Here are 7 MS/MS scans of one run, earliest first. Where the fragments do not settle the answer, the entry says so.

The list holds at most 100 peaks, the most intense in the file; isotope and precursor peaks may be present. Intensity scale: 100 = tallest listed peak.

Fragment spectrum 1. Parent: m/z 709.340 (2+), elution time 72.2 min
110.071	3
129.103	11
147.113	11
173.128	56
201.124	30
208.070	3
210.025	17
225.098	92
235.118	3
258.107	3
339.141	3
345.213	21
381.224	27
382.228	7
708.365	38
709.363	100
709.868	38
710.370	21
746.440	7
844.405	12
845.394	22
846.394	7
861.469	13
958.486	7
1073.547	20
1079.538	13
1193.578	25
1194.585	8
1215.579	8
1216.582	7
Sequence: SHNSMN(deam)SLQASLK, 85%
Share of listed intensity explained: 43%
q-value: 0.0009
Species: Pseudomonas putida
Ions assigned: 147.113 = y1 +K | 746.440 = y7 | 861.469 = y8 +N(deam) | 1079.538 = y10 +SM | 1193.578 = y11 +N | 225.098 = b2 +SH | 339.141 = b3 +N | 129.103 = y1-H2O | 173.128 = internal SL-CO | 201.124 = internal SL | 110.071 = immonium H | 1194.585 = y11 13C

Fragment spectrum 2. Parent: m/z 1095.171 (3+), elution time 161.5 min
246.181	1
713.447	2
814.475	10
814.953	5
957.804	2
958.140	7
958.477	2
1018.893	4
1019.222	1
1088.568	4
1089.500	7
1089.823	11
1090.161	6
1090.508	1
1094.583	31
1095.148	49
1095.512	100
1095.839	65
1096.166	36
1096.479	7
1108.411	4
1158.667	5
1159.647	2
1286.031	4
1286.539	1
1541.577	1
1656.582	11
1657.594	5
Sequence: SC(cam)REGVC(cam)GSDGMNMN(deam)GKNGLAC(cam)ITPLSAVVK, 30%; or SC(cam)REGVC(cam)GSDGMNMNGKN(deam)GLAC(cam)ITPLSAVVK, 25%
The site of the modification is ambiguous.
Ions assigned, taking the likeliest candidate: 246.181 = y2 +VK | 713.447 = y7 | 1158.667 = y11 | 814.475 = y16++ | 1088.568 = y21++ | 1108.411 = b10 | 1541.577 = b14 | 1656.582 = b15 +N(deam) | 1286.031 = b24++ | 1089.500 = precursor-NH3+++ | 1286.539 = b24++ 13C | 1657.594 = b15 13C

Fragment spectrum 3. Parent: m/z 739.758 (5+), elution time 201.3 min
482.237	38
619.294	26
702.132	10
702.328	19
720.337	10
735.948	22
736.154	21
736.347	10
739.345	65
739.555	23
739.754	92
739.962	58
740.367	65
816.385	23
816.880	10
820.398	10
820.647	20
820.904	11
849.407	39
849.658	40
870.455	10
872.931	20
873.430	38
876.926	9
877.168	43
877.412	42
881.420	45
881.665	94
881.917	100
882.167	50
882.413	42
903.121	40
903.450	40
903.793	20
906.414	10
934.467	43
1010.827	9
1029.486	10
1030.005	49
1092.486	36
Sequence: AVEDGSLDKDDNPLKNAPHTAAELVGEWTHGYSR as its M+2 isotope, 55%
Ions assigned: 482.237 = y4 | 619.294 = y5 +H | 720.337 = y6 +T | 906.414 = y7 +W | 1092.486 = y9 +GE | 702.328 = y6-H2O | 735.948 = precursor-NH3^5 | 736.154 = precursor-NH3^5 13C

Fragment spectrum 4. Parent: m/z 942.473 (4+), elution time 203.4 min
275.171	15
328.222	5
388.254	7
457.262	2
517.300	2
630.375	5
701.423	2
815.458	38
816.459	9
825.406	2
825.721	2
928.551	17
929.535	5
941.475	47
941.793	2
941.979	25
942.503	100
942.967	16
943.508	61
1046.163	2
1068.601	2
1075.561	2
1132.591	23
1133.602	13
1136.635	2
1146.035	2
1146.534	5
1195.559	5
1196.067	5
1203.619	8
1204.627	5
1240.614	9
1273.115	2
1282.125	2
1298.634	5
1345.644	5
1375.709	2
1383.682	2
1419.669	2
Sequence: TLIEQC(cam)DIPVFHDDQHGTAIVTAAGM(ox)INALEIAGK as its M+2 isotope, 90%
Share of listed intensity explained: 40%
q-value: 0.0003
Species: Pseudomonas putida
Ions assigned: 275.171 = y3 +AGK | 388.254 = y4 +I | 517.300 = y5 +E | 630.375 = y6 +L | 701.423 = y7 +A | 815.458 = y8 +N | 928.551 = y9 +I | 1075.561 = y10 +M(ox) | 1132.591 = y11 +G | 1203.619 = y12 +A | 1375.709 = y14 +TA | 1298.634 = y25++ | 1146.534 = y32+++ | 328.222 = b3 +TLI | 457.262 = b4 +E | 1146.035 = b20++ | 1195.559 = b21++ +V | 1345.644 = b25++ | 1068.601 = y11-CH4SO | 1273.115 = b23-NH3++ | 816.459 = y8 13C | 1133.602 = y11 13C | 1196.067 = b21++ 13C | 1204.627 = y12 13C

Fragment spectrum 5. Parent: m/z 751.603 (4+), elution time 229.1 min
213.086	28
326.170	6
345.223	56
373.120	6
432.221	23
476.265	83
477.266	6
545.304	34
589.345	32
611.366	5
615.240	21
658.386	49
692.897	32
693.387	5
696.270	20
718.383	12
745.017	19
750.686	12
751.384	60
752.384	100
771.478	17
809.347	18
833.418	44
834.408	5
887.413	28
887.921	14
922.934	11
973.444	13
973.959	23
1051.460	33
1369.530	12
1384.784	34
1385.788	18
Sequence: ETLPDC(cam)LEVTAWTSHADGSVDEIMGLR as its M+1 isotope, 90%
Share of listed intensity explained: 40%
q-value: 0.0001
Species: Pseudomonas putida
Ions assigned: 345.223 = y3 +GLR | 476.265 = y4 +M | 589.345 = y5 +I | 718.383 = y6 +E | 833.418 = y7 +D | 887.413 = y16++ | 922.934 = y17++ +A | 973.444 = y18++ +T | 213.086 = b2-H2O | 326.170 = b3-H2O | 615.240 = internal PDC(cam)LE | 477.266 = y4 13C | 887.921 = y16++ 13C

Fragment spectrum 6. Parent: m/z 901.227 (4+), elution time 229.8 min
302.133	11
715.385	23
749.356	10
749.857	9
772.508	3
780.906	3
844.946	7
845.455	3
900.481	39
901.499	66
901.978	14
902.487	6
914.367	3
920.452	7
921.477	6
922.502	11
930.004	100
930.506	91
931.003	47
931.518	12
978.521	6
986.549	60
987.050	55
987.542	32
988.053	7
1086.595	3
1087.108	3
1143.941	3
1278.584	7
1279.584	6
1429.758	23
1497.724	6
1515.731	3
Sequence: C(cam)ANAAELTVLTREIEQVLAEVRVVVADFEPMK as its M+1 isotope, 50%
Ions assigned: 1086.595 = y19++

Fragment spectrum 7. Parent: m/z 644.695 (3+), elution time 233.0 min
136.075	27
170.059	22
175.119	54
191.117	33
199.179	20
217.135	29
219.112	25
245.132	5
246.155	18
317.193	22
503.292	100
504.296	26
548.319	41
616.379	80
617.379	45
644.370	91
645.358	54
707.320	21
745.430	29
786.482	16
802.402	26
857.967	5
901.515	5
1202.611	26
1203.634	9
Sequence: IRVTFQVDADGLLSVAAR as its M+1 isotope, 99%
Share of listed intensity explained: 51%
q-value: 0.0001
Species: Pseudomonas putida
Ions assigned: 175.119 = y1 +R | 246.155 = y2 +A | 317.193 = y3 +A | 503.292 = y5 +SV | 616.379 = y6 +L | 786.482 = y8 +GL | 901.515 = y9 +D | 745.430 = b6 | 1202.611 = b11 | 504.296 = internal RVTF | 617.379 = y6 13C

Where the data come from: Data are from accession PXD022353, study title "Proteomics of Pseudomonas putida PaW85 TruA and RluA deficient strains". The sample under study is from Pseudomonas putida KT2440. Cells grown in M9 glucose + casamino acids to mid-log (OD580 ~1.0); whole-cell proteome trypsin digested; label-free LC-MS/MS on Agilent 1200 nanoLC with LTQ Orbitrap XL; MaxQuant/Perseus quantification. Recorded for this sample: strain: PaW85 (KT2440 isogenic); material: whole cells; genotype: rluA deletion; medium: M9 glucose + casamino acids; time: mid-log phase. Enzyme: trypsin. The instrument was LTQ Orbitrap XL.